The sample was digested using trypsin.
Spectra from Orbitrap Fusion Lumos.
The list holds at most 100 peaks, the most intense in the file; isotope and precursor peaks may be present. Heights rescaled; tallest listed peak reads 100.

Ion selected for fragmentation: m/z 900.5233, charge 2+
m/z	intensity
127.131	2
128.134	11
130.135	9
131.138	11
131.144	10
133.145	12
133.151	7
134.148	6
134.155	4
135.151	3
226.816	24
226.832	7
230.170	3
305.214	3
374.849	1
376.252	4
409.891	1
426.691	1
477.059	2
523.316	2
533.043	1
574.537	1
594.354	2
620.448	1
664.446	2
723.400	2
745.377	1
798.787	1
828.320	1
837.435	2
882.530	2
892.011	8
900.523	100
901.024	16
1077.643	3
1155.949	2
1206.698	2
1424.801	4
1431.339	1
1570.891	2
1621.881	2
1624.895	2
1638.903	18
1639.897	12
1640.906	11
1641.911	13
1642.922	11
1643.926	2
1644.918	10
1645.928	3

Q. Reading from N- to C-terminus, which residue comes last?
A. It is arginine (R).

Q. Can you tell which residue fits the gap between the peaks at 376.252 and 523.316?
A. Gap: 147.064 | Match: phenylalanine (F) | Residue mass: 147.068

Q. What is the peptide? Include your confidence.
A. [TMTpro]-AFAENWLGK[TMTpro]R (firm, 99%)

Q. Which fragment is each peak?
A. 664.446 is y3 | 1077.643 is y6 | 1206.698 is y7 | 1424.801 is y9 | 376.252 is b1 | 523.316 is b2 | 594.354 is b3 | 723.400 is b4 | 837.435 is b5 | 892.011 is p-NH3²⁺ | 900.523 is p²⁺ | 305.214 is intact tag | 127.131 is reporter | 128.134 is reporter | 130.135 is reporter | 131.138 is reporter | 131.144 is reporter | 133.145 is reporter | 133.151 is reporter | 134.148 is reporter | 134.155 is reporter | 135.151 is reporter | 901.024 is p²⁺+i

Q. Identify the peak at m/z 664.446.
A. The peak at m/z 664.446 is the ion y3, which here means the last 3 residues (GKR), charge 1+.

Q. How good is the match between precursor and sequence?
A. Theoretical m/z = 900.5242, thus error = -1.0 ppm.

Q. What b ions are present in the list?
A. b1, b2, b3, b4 and b5.